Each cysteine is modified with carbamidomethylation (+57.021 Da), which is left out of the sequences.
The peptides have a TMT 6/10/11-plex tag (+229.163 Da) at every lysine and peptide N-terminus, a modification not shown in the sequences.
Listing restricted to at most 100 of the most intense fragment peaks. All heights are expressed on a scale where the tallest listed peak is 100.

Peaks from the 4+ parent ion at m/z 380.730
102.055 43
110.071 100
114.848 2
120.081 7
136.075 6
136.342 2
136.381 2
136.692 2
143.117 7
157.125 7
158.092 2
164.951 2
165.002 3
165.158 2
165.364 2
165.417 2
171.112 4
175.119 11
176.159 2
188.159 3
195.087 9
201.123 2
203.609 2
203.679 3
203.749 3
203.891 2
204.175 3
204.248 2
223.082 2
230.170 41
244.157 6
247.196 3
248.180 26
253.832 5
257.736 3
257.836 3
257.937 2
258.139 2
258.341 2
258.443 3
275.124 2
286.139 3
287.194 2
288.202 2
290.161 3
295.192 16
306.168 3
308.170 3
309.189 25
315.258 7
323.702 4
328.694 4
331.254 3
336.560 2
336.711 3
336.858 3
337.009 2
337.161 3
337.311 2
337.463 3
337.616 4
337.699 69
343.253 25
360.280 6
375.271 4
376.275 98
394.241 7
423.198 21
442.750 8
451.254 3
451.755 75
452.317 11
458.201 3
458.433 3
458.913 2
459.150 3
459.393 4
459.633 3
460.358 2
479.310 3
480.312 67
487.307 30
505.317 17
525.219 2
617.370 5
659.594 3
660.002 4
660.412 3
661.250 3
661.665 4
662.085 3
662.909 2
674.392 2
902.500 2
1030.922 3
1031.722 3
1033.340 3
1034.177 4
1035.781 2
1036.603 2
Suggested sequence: LHHGIDLEK (very high)
Formula: C63[13C]8H116N16[15N]2O18 | Calculated monoisotopic mass: 1518.8924 Da | Bond coverage: 8 of 8 | Protein's organism: Mus musculus | Neutral mass: 1518.891 Da | Residues the ladder does not order: none
Annotation: 102.055 = imm. E | 110.071 = imm. H | 143.117 = int. GI-CO | 171.112 = int. GI | 195.087 = int. HG | 230.170 = intact tag | 244.157 = y2-H2O 2+ | 275.124 = int. HH | 286.139 = int. GID | 308.170 = int. HGI | 309.189 = b3 2+ | 315.258 = a1 | 328.694 = b4-H2O 2+ | 337.699 = b4 2+ | 343.253 = b1 | 376.275 = y1 | 394.241 = b5 2+ | 423.198 = int. HGID | 442.750 = b6-H2O 2+ | 451.755 = b6 2+ | 452.317 = a2 | 480.312 = b2 | 487.307 = y2-H2O | 505.317 = y2 | 617.370 = b3 | 674.392 = b4 | 902.500 = b6

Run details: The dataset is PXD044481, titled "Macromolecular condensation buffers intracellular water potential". Origin (species): Mus musculus. Primary mouse lung fibroblasts were adapted for two weeks to different temperatures and medium osmolarities to study proteome and phosphoproteome adaptation to changes in water potential. Ten samples (five conditions in duplicate) were TMT-labelled, pooled and fractionated. Experimental condition: material: primary lung fibroblasts; tmt channels: control, hypoosmotic, hyperosmotic, low temperature, high temperature (duplicates) mixed in one run. Digested with trypsin. Setup: Q Exactive, HCD.